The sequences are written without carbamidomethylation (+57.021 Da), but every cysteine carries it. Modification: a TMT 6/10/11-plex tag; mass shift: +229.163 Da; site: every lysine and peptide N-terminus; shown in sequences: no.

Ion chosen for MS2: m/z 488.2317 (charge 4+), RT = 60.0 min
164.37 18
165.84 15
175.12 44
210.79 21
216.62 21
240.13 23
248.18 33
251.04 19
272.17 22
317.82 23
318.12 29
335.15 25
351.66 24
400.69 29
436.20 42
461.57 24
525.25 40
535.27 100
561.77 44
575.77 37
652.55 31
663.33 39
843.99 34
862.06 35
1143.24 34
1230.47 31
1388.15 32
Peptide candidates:
1. RCTCNGATHQVTCR, 99%
Mods: only the fixed ones | Elemental formula: C72[13C]4H129N28[15N]O25S3 | Monoisotopic mass: 1948.8981 Da | Backbone bonds with an ion: 7 of 13 | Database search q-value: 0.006 | Taxon: Homo sapiens | Measured neutral mass: 1948.898 Da
Marked peaks: 175.12 is y1, 318.12 is y2-NH3, 335.15 is y2, 400.69 is y6++, 436.20 is y3, 525.25 is b7++, 535.27 is y4, 575.77 is b8++, 663.33 is y5

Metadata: Sample from Homo sapiens. Cryo-pulverized tissue lysed in 8 M urea, reduced, alkylated, LysC/trypsin digested, TMT 10-plex labelled, high-pH reversed-phase fractionated (24 fractions), nanoLC C18 50 cm, 180 min gradient, Q Exactive DDA HCD. Sample details: material: lung tissue; clinical group: never-smoker lung adenocarcinoma without EGFR or ALK alteration; extract: tryptic peptides, high-pH reversed-phase fraction, global proteome; fraction: 22. Digestion of the proteins employed trypsin. The spectra come from Q Exactive, and fragmentation was by HCD.